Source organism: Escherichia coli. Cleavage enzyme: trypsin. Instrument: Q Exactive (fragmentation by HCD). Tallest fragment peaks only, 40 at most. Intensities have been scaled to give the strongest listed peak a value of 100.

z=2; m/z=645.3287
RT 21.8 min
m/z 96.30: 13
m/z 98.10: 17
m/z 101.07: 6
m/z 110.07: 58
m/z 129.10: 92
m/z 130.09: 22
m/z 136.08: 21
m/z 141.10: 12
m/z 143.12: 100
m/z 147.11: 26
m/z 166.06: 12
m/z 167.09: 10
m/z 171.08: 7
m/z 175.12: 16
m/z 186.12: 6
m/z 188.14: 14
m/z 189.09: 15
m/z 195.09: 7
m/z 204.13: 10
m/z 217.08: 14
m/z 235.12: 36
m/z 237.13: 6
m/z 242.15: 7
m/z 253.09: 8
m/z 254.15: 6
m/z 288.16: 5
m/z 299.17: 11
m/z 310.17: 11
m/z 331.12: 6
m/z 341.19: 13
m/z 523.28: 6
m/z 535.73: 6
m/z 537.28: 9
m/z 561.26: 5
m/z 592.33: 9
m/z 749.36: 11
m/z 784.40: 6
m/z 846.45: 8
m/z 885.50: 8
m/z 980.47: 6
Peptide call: SENIQH[Carbamidomethyl]TLYK
Certainty: moderate
Assigned peaks: 147.11 y1, 310.17 y2, 846.45 y6, 537.28 y8 2+, 217.08 b2, 331.12 b3, 980.47 b8, 129.10 y1-H2O, 130.09 y1-NH3, 189.09 a2, 101.07 imm(Q), 110.07 imm(H), 136.08 imm(Y)